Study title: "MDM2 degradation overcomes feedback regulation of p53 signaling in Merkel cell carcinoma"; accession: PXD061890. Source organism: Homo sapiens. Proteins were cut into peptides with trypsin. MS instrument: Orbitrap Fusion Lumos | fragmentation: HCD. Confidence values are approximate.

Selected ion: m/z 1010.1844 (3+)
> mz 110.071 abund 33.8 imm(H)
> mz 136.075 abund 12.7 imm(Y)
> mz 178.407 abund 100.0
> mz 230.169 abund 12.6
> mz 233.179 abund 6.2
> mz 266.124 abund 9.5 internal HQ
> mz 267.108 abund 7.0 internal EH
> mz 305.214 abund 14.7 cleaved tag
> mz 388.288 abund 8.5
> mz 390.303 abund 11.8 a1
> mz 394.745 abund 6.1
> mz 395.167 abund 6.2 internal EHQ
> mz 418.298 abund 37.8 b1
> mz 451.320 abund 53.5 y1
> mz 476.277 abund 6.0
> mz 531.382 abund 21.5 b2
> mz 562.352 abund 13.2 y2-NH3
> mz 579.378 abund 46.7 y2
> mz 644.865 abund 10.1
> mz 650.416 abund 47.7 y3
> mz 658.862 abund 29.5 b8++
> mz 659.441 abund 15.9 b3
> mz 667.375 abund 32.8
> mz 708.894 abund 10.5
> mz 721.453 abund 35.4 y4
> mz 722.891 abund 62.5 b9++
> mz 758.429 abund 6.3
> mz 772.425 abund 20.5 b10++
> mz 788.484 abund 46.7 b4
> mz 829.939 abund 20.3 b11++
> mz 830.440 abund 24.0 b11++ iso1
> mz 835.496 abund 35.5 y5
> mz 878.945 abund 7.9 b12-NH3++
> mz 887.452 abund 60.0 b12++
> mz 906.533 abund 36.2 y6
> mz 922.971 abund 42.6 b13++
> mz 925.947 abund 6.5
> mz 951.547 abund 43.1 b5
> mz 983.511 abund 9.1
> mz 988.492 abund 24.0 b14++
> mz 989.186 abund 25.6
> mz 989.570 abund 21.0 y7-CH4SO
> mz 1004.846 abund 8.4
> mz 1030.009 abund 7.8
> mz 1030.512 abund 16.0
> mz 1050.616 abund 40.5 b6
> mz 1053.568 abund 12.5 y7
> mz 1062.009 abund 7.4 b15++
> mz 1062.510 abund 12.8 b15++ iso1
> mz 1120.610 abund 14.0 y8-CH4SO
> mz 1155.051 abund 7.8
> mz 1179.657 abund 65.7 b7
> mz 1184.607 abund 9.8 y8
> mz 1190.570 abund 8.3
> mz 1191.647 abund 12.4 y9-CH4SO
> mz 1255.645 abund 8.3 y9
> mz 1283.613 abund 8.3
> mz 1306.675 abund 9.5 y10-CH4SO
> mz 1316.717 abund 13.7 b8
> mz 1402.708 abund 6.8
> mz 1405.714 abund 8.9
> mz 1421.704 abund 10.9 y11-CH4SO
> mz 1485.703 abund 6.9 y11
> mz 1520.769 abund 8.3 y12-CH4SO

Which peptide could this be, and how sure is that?
1. (tmtpro)-ILQEYVEHQVDDAMM(ox)ANAAQK(tmtpro): firm

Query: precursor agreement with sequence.
Calculated m/z: 1010.1836; error: +0.8 ppm.

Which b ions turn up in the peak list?
b1, b2, b3, b4, b5, b6, b7, b8, b9, b10, b11, b12, b13, b14 and b15.

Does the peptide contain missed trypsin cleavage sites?
No missed sites.